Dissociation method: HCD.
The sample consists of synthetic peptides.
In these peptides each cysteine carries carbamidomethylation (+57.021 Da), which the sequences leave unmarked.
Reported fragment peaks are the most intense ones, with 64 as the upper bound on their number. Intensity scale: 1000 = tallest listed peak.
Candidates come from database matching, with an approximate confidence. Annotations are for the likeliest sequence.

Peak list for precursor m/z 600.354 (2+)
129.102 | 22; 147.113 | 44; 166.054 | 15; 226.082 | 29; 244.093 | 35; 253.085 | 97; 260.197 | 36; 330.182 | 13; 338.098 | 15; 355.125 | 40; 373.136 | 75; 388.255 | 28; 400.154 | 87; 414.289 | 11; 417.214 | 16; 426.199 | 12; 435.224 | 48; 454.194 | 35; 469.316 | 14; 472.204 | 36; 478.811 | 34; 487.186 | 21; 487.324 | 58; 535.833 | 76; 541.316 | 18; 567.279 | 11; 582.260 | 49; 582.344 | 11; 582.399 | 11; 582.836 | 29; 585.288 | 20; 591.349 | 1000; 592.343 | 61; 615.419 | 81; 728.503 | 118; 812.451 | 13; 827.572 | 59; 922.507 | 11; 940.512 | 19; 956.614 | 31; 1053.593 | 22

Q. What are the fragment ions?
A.
y1 +K: 147.11
y2 +L: 260.20
y3 +Q: 388.26
y4 +V: 487.32
y5 +K: 615.42
y6 +L: 728.50
y7 +V: 827.57
y7++: 414.29
y8 +E: 956.61
y8++: 478.81
y9++ +N: 535.83
b2 +EN: 244.09
b3 +E: 373.14
b4 +V: 472.20
b5 +L: 585.29
b7 +KV: 812.45
b8 +Q: 940.51
b9 +L: 1053.59
y1-H2O: 129.10
y4-H2O: 469.32
b2-H2O: 226.08
b3-H2O: 355.13
b4-H2O: 454.19
b5-H2O: 567.28
b8-H2O: 922.51
precursor-H2O++: 591.35

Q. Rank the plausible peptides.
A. ENEVLKVQLK
Estimated probability: 0.99

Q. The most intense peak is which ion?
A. The signal at m/z 591.349 is annotated precursor-H2O++: the whole peptide after loss of water.